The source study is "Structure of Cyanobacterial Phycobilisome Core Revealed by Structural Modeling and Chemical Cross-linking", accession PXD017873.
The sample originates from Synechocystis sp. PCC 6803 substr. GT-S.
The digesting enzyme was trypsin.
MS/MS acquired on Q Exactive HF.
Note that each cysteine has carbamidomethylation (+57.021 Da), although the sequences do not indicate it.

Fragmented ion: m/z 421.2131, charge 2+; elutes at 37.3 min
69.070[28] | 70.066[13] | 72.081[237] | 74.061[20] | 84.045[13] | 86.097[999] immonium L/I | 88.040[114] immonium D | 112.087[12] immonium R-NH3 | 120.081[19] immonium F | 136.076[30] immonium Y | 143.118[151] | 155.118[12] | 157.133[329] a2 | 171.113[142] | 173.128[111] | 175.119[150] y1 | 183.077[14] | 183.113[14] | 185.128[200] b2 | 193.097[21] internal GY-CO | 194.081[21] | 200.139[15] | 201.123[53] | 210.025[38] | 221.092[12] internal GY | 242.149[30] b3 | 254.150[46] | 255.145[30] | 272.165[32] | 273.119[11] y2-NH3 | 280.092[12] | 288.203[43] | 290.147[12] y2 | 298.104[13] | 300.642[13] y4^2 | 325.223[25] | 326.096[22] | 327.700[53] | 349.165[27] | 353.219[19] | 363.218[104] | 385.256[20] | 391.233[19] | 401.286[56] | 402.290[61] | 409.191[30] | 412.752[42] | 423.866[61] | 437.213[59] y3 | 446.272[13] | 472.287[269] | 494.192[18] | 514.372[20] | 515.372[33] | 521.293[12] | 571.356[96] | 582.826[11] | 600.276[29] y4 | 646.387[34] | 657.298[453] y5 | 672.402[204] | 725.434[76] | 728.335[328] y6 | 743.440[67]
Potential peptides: {"IAGYFDR": "99%"}
Molecular formula: C39H56N10O11; Monoisotopic mass: 840.4130 Da; Explained intensity: 54%; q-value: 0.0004; From protein: C-phycocyanin beta subunit (cpcB, Q54714); Protein positions: 160-166; Residues the ladder does not order: none